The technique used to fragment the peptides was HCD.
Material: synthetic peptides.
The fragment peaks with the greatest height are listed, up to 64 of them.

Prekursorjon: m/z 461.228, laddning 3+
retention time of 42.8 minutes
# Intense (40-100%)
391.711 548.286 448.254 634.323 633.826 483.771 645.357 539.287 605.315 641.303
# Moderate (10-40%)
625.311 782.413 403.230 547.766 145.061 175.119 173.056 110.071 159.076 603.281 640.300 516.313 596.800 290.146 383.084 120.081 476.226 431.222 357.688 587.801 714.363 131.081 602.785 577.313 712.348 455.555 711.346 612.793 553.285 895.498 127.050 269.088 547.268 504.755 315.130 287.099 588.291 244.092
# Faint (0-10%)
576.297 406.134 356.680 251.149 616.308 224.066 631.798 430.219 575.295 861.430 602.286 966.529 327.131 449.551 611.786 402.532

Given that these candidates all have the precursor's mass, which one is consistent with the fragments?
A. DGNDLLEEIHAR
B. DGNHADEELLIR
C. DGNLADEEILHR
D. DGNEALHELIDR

Chosen: D (DGNEALHELIDR). Series b and y, matched ions: 6 for A, 6 for B, 6 for C and 15 for D.

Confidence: 99%
Fragment matches:
mz,ion
110.071,immonium H
145.061,a2
173.056,b2
175.119,y1
244.092,internal-NE
251.149,internal-LH
269.088,b3-H2O
287.099,b3
290.146,y2
315.130,internal-NEA
391.711,y6^2
403.230,y3
448.254,y7^2
455.555,parent-NH3^3
483.771,y8^2
516.313,y4
539.287,y9-H2O^2
596.800,y10-NH3^2
605.315,y10^2
625.311,y11-NH3^2
633.826,y11^2
634.323,y11^2 isotope
645.357,y5
782.413,y6
895.498,y7
966.529,y8